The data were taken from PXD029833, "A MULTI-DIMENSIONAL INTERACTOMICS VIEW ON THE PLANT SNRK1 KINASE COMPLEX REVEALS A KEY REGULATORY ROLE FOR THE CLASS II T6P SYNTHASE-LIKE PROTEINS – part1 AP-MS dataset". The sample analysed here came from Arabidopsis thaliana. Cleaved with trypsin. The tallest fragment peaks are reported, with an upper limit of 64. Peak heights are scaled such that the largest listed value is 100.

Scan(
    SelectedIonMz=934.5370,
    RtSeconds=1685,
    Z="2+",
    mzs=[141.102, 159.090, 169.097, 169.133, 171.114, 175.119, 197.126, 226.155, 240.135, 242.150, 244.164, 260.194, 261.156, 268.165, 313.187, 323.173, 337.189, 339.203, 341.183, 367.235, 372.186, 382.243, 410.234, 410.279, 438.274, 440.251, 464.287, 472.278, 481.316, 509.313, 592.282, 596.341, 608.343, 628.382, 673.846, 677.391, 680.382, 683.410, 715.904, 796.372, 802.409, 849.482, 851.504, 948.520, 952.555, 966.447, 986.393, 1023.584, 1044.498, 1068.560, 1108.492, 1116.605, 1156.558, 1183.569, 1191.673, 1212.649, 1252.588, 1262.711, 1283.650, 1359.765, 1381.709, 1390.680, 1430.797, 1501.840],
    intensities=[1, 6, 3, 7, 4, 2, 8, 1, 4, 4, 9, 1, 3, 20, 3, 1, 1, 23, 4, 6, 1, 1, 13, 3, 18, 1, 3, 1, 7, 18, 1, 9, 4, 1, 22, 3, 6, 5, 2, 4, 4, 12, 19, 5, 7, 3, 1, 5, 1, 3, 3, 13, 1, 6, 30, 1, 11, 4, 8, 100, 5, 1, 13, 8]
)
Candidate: VAPVAAPAPAATPAPTAAVPK
Chance of being right: 0.99
Modified residues: none
Elemental formula: C86H142N22O24
Calculated monoisotopic mass: 1867.0567 Da
Precursor mass error: +1.5 ppm
Intensity explained: 70%
Backbone bonds with an ion: 12 of 20
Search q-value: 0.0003
Observed mass: 1867.059 Da
Residues the ladder does not order: V1-A2, P9-A10, P13-A14, P15-V19, P20-K21
Ion assignments: 244.164 = y2; 683.410 = y7; 851.504 = y9; 952.555 = y10; 1023.584 = y11; 1191.673 = y13; 596.341 = y13^2; 1262.711 = y14; 1359.765 = y15; 680.382 = y15^2; 1430.797 = y16; 715.904 = y16^2; 1501.840 = y17; 849.482 = y19^2; 171.114 = b2; 268.165 = b3; 367.235 = b4; 438.274 = b5; 509.313 = b6; 677.391 = b8; 226.155 = y2-18; 410.279 = a5; 481.316 = a6; 141.102 = int AP-28; 169.097 = int AP; 240.135 = int AAP; 242.150 = int VAA; 337.189 = int APAP; 339.203 = int APVA; 341.183 = int PAAT; 440.251 = int PTAAV